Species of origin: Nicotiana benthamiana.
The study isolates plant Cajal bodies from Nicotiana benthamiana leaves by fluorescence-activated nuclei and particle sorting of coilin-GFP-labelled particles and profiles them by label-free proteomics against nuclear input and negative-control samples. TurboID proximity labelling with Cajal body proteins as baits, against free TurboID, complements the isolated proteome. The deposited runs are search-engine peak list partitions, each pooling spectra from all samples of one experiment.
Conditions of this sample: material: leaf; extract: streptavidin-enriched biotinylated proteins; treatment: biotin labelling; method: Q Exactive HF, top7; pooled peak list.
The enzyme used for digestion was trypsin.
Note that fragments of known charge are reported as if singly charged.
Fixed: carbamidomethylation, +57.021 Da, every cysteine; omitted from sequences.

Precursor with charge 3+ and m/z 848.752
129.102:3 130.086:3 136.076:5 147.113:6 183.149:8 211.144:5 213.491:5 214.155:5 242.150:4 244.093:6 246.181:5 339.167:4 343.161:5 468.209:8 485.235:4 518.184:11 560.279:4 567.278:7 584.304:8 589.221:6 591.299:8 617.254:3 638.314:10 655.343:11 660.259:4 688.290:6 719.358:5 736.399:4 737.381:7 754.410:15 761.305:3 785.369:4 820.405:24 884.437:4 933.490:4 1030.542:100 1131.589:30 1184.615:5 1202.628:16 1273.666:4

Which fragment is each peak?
{"y1": 147.113, "y2": 246.181, "y5": 591.299, "y6": 719.358, "y7": 820.405, "y8": 933.490, "y9": 1030.542, "y10": 1131.589, "y11": 1202.628, "y12": 1273.666, "b2": 242.150, "b4": 485.235, "b5": 584.304, "b6": 655.343, "b7": 754.410, "y1-H2O": 129.102, "y1-NH3": 130.086, "y11-H2O": 1184.615, "b3-NH3": 339.167, "b4-NH3": 468.209, "b5-NH3": 567.278, "b6-NH3": 638.314, "b7-H2O": 736.399, "b7-NH3": 737.381, "a2": 214.155, "PI-CO internal": 183.149, "PI internal": 211.144, "NE internal": 244.093, "NEV internal": 343.161}

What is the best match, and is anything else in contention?
- QLNEVAVGGSSNDAATPITQSEEVK	0.99

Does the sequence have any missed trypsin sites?
None.

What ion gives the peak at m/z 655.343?
mz=655.343; ion=b6; description=the first 6 residues (QLNEVA), charge 1+

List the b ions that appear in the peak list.
b2, b4, b5, b6 and b7.